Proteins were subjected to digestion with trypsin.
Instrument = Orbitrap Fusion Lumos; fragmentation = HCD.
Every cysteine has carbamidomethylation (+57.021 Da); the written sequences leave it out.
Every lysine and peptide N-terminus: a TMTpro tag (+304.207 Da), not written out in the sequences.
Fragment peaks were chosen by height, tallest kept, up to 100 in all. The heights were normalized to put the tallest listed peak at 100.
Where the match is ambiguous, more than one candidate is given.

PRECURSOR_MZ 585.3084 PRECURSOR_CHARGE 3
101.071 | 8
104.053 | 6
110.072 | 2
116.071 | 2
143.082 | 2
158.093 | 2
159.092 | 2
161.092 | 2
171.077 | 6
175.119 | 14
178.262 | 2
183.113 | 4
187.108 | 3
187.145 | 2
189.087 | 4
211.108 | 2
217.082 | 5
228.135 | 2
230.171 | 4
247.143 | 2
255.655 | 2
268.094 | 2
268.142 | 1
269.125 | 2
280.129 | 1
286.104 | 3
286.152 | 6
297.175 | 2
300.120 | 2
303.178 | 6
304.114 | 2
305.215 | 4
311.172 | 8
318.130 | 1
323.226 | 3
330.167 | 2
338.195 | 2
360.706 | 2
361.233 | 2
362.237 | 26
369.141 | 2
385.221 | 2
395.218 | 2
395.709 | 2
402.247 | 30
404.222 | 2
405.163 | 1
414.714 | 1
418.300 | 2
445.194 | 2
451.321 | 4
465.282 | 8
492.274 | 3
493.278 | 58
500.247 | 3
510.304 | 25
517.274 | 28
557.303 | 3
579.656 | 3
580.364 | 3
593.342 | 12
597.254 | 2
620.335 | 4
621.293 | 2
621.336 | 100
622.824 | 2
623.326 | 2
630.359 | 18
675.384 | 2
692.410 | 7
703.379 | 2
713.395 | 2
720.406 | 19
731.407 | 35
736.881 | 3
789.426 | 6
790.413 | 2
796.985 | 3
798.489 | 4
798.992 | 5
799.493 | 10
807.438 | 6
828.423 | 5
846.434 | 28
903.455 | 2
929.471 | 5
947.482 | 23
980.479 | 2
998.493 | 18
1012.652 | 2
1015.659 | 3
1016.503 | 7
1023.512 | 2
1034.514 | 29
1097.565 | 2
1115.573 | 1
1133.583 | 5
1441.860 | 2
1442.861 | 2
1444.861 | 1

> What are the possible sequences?
GMQVSTDTLDVQR
Confidence: almost certain
Not ruled out: n/a

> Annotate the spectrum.
101.071: Imm-Q
104.053: Imm-M
158.093: y1-17
161.092: int. ST-28
171.077: int. ST-18
175.119: y1
187.108: int. VS
189.087: int. ST
217.082: int. TD
228.135: int. QV
286.104: int. STD-18
286.152: y2-17
300.120: int. TDT-18
303.178: y2
304.114: int. STD
305.215: cleaved tag
318.130: int. TDT
330.167: int. DTL
362.237: b1
385.221: y3-17
402.247: y3
405.163: int. STDT
414.714: y7-18(2+)
445.194: int. DTLD
465.282: a2
493.278: b2
500.247: y4-17
517.274: y4
593.342: a3
621.336: b3
630.359: y5
692.410: a4
703.379: b4-17
713.395: y6-18
720.406: b4
731.407: y6
789.426: b5-18
790.413: b5-17
807.438: b5
828.423: y7-18
846.434: y7
929.471: y8-18
947.482: y8
1016.503: y9-18
1023.512: b7
1034.514: y9
1115.573: y10-18
1133.583: y10

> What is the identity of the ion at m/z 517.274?
What appears at m/z 517.274 is y4, namely the last 4 residues (DVQR), charge 1+.

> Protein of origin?
Nebulette (Nebl, Q0II04), residues 426 to 438.

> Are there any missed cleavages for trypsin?
None.